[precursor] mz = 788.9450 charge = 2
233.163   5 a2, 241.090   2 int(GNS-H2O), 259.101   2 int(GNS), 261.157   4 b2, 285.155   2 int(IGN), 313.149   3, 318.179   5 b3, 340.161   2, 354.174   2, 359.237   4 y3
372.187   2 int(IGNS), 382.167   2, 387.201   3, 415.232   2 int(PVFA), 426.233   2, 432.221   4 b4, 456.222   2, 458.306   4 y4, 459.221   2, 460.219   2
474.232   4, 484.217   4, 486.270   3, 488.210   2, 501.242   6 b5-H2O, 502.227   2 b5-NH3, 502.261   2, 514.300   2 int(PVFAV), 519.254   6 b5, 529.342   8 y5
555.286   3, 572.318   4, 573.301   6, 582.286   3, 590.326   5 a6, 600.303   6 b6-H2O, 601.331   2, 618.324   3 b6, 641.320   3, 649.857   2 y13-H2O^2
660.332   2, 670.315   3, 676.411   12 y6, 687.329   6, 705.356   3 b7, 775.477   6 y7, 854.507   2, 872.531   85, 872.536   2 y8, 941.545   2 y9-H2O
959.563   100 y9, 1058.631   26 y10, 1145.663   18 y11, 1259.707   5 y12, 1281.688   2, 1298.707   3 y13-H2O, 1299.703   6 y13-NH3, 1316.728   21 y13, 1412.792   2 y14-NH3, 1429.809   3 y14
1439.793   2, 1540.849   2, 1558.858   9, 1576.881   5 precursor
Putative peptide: FIGNSVSPVFAVIAR, probability 50%; alternatively FLGNSVSPVFAVIAR, probability 50%
The I/L forms fit the peaks equally well.
Precursor neutral mass: 1575.875 Da

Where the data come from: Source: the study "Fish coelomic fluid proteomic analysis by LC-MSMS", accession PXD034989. Digestion protease: trypsin. Spectra from timsTOF Pro.